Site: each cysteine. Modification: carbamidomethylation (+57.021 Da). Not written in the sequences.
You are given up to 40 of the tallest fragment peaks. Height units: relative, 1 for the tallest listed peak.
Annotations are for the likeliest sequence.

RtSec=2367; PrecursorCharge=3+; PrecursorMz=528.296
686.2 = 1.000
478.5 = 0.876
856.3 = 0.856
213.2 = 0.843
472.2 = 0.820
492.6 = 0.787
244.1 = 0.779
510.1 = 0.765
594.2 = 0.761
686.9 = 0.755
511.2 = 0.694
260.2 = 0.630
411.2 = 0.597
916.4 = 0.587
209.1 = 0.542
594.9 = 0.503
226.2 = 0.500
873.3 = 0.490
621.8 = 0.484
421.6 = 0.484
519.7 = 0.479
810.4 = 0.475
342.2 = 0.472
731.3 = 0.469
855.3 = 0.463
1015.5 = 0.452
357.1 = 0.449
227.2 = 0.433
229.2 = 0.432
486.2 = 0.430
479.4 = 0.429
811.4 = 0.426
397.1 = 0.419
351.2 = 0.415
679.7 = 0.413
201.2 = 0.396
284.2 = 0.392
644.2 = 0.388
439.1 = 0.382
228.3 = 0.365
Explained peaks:
260.2 → y2
342.2 → b3
621.8 → y10 2+
1015.5 → y8
Proposed sequence: ARNLLKEHTEMLK - 0.90
Modified residues: none; Chemical formula: C68H119N21O20S; Monoisotopic mass: 1581.8661 Da; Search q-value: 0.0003; Precursor neutral mass: 1581.866 Da

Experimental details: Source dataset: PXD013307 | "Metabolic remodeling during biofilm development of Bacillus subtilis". Sample source (organism): Bacillus subtilis subsp. subtilis NCIB 3610 = ATCC 6051 = DSM 10. Conditions of this sample: strain: NCIB 3610; material: pellicle biofilm cells; time: 28 h. The protease used was trypsin. Peptide fragmentation: HCD. Fragment tolerance: 0.5 m/z.